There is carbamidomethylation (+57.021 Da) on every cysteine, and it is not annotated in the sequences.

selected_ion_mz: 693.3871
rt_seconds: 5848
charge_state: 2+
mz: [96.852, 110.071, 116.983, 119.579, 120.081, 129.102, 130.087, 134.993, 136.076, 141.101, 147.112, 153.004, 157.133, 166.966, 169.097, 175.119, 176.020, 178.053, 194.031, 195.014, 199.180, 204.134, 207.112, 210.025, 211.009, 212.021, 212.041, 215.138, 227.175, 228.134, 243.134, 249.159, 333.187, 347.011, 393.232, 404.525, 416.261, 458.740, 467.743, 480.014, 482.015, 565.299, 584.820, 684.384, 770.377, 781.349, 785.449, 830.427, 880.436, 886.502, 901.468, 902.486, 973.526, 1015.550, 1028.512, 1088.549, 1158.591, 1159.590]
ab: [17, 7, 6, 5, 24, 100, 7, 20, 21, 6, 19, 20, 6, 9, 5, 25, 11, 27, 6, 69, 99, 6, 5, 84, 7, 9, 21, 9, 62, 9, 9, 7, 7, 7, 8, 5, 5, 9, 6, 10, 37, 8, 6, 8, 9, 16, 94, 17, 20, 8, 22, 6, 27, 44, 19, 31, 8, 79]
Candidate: LLADSTPLELASR (0.99)
Calculated mass: 1384.7562 Da; Error: +2.5 ppm; Explained intensity: 36%; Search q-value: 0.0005; Taxon: Pseudomonas aeruginosa; Neutral mass: 1384.760 Da; Order not fixed by the main ion series: P7-L10, A11-S12
Assignments: a2 = 199.180, y7 = 785.449, y11 = 1159.590, b2 = 227.175, y10 = 1088.549, y9 = 973.526, y1 = 175.119, y7^2 = 393.232, p-18^2 = 684.384, y8 = 886.502, y3 = 333.187

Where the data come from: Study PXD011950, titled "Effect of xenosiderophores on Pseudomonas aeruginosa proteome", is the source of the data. Species sampled: Pseudomonas aeruginosa PAO1. Recorded for this sample: strain: PAO1; material: cell lysate; medium: iron-starvation medium. Proteins were cut into peptides with trypsin. Spectrometer: Q Exactive.